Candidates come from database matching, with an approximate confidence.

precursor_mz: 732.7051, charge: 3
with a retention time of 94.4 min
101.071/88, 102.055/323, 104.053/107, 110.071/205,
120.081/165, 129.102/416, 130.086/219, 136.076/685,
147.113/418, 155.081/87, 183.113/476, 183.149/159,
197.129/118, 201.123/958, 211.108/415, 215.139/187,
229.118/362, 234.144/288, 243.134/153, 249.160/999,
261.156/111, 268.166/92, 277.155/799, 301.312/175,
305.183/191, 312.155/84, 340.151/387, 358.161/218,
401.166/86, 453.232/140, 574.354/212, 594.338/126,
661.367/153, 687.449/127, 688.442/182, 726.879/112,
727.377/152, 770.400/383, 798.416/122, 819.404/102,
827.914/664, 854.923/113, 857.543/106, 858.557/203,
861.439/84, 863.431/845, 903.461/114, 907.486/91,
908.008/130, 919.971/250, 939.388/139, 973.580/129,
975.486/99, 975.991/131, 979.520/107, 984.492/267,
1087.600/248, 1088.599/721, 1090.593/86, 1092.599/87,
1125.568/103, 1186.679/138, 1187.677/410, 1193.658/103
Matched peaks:
mz,ion
201.123,a2
863.431,y16++
827.914,y15++
147.113,y1
129.102,y1-H2O
211.108,b2-H2O
340.151,b3-H2O
770.400,y14++
229.118,b2
102.055,a1
234.144,y2
984.492,y18++
919.971,y17++
130.086,y1-NH3
358.161,b3
305.183,y3
215.139,int. TL
120.081,imm(F)
243.134,int. EL
661.367,y12++
727.377,y13++ 13C
453.232,b4-H2O
975.991,y18-NH3++
197.129,int. TL-H2O
854.923,y16-NH3++
726.879,y13++
104.053,imm(M)
979.520,y9
1193.658,y11
819.404,y15-NH3++
975.486,y18-H2O++
101.071,imm(Q)
1092.599,y10
Call: EVELADSMQTLFRGNSLASK 99%
Calculated mass: 2195.0892 Da; Error: +1.9 ppm; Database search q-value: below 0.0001; Protein: Neurofibromin (Nf1, Q04690); Stretches of unproven order: E1-V2, F12-L17

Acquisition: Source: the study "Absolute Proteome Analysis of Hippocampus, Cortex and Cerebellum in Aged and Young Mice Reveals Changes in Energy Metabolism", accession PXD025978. The sample was prepared from Mus musculus. Conditions of this sample: strain: C57BL/10J; extract: SDS lysate, MED FASP LysC and trypsin digest. Digested with trypsin. The instrument in this experiment was Q Exactive HF; ions were fragmented by HCD.